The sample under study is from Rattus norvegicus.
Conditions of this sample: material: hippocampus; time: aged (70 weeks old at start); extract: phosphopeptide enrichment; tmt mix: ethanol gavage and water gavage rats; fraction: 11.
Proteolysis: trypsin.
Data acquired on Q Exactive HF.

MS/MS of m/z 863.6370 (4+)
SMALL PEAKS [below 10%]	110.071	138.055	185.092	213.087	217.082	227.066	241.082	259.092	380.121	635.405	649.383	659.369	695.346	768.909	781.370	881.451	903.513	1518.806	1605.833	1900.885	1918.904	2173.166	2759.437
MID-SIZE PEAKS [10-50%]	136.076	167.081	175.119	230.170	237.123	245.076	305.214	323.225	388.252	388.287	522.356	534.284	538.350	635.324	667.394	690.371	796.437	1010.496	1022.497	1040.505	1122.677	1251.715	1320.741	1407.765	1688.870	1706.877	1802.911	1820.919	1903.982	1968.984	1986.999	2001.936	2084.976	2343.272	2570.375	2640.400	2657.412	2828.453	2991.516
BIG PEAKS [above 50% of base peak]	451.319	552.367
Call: [TMTpro]-NDGVK[TMTpro]ES[Phospho]SES[Phospho]TNT[Phospho]TIEDEDTK[TMTpro]
Confidence in the match: less likely
Alternative assignments: [TMTpro]-NDGVK[TMTpro]ES[Phospho]SES[Phospho]TNTT[Phospho]IEDEDTK[TMTpro] (less likely); [TMTpro]-NDGVK[TMTpro]ESS[Phospho]ES[Phospho]TNT[Phospho]TIEDEDTK[TMTpro] (less likely); [TMTpro]-NDGVK[TMTpro]ESS[Phospho]ES[Phospho]TNTT[Phospho]IEDEDTK[TMTpro] (less likely)
Neutral mass: 3450.519 Da
Peaks accounted for (best match): cleaved tag (305.214), y1+ (451.319), b2+ (534.284), y2+ (552.367), y3-H2O+ (649.383), y3+ (667.394), b4+ (690.371), b9-H3PO4++ (768.909), y4+ (796.437), y6-H2O+ (1022.497), y6+ (1040.505), b5+ (1122.677), b6+ (1251.715), b7-H3PO4+ (1320.741), b8-H3PO4+ (1407.765), b12-H3PO4+ (1918.904)